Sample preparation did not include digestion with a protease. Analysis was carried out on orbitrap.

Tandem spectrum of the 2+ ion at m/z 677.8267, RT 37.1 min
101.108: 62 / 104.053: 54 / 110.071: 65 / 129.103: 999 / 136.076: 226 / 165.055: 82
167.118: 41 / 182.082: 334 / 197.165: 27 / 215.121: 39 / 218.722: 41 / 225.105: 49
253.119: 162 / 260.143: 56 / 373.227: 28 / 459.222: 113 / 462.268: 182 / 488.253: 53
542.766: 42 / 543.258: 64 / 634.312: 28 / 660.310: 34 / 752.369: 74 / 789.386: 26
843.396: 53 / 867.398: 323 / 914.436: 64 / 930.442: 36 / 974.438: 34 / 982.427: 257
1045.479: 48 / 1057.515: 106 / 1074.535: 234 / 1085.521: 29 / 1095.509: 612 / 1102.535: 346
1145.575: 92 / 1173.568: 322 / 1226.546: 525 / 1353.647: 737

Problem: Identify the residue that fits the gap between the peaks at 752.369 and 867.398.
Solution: Subtraction gives 115.029, which matches the residue mass of aspartate (D) (115.027).

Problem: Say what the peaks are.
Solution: {"101.108": "a1", "104.053": "imm(M)", "136.076": "imm(Y)", "182.082": "y1", "253.119": "y2", "260.143": "b2", "373.227": "b3", "488.253": "b4", "542.766": "b10-18^2", "543.258": "b10-17^2", "752.369": "y7", "867.398": "y8", "930.442": "b8", "982.427": "y9", "1074.535": "a10", "1095.509": "y10", "1102.535": "b10", "1145.575": "a11", "1173.568": "b11", "1226.546": "y11"}

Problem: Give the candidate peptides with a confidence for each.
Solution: KMLDDRGNTAAY
Est. probability: 99%

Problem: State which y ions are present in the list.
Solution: y1, y2, y7, y8, y9, y10 and y11.

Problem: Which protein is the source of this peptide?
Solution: Arginine--tRNA ligase, cytoplasmic (RARS1, P54136), residues 522 to 533.

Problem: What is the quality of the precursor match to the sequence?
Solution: theoretical_mz=677.8246; error=+3.1 ppm.

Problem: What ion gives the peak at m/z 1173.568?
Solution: Identity of m/z 1173.568: b11 - the first 11 residues (KMLDDRGNTAA), charge 1+.